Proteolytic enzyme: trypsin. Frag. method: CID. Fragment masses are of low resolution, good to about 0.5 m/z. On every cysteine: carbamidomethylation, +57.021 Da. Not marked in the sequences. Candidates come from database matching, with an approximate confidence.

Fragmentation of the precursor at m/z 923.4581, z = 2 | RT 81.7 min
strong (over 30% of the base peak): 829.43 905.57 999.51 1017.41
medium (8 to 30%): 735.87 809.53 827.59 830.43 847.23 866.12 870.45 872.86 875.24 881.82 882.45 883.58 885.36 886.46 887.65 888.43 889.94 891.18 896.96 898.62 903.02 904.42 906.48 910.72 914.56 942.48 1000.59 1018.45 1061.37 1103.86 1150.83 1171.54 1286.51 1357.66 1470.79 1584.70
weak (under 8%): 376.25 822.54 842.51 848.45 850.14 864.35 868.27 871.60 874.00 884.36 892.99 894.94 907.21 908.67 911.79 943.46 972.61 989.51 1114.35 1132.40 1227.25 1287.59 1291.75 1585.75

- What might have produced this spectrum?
  DLFLADGDGLPEELVDK 99%

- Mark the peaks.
  376.25 = b3, 735.87 = y14^2, 809.53 = y15^2, 829.43 = y7, 830.43 = y7 13C, 847.23 = b8, 866.12 = y16^2, 904.42 = b9, 914.56 = precursor-18^2, 942.48 = y8, 943.46 = y8 13C, 989.51 = a10, 999.51 = y9, 1000.59 = y9 13C, 1017.41 = b10, 1018.45 = b10 13C, 1171.54 = y11, 1286.51 = y12, 1287.59 = y12 13C, 1357.66 = y13, 1470.79 = y14, 1584.70 = b15, 1585.75 = b15 13C

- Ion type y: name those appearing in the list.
  y7, y8, y9, y11, y12, y13, y14, y15 and y16.

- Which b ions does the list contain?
  b3, b8, b9, b10 and b15.

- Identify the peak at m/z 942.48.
  m/z 942.48 is due to y8, that is, the last 8 residues (LPEELVDK), charge 1+.

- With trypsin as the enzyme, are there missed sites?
  No missed sites.